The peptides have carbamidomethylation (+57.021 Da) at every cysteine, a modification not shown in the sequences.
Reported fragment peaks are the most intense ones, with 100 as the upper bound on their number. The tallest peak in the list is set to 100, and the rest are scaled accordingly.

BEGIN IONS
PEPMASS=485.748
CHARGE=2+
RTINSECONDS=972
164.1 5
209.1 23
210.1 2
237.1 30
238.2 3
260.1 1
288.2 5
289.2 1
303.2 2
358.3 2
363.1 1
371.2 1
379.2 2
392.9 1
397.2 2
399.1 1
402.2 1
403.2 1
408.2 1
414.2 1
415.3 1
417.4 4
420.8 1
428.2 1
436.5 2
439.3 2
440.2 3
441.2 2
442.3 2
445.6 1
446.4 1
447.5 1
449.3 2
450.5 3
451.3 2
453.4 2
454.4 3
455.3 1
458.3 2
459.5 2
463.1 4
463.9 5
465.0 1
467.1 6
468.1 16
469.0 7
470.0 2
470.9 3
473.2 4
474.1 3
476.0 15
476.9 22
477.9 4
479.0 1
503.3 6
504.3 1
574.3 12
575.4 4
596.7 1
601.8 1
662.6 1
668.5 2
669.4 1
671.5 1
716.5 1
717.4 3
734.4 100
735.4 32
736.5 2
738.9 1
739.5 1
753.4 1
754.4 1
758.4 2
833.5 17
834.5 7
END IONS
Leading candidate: HVCATVAGR (99%)
Chemical formula: C39H67N15O12S
Calculated mass: 969.4814 Da
Backbone bonds with an ion: 4 of 8
Protein match: Probable M18 family aminopeptidase 2 (apeB, P9WHT1)
Protein positions: 20-28
Annotated peaks:
y7 734.4
y7 M+1 735.4
b2 237.1
a2 209.1
parent-18^2 476.9
y8 833.5
b4 468.1
y6 574.3
y8 M+1 834.5
y5 503.3
y6 M+1 575.4
a4 440.2
b3-18 379.2
y5 M+1 504.3

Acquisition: Sample source (organism): Mycobacterium tuberculosis variant bovis BCG. The proteomes of membrane vesicles (extracellular vesicles) from Mycobacterium bovis BCG were compared between two culture conditions: static culture in Sauton's medium, used for vaccine production, and planktonic culture in Mueller-Hinton II broth. Two samples came from each condition. Conditions of this sample: strain: BCG; material: membrane vesicles; extract: SDS-PAGE in-gel tryptic digest. The protein sample was treated with trypsin for digestion. For these measurements the instrument was LTQ Orbitrap Velos Pro. Fragment m/z values are accurate only to about 0.5.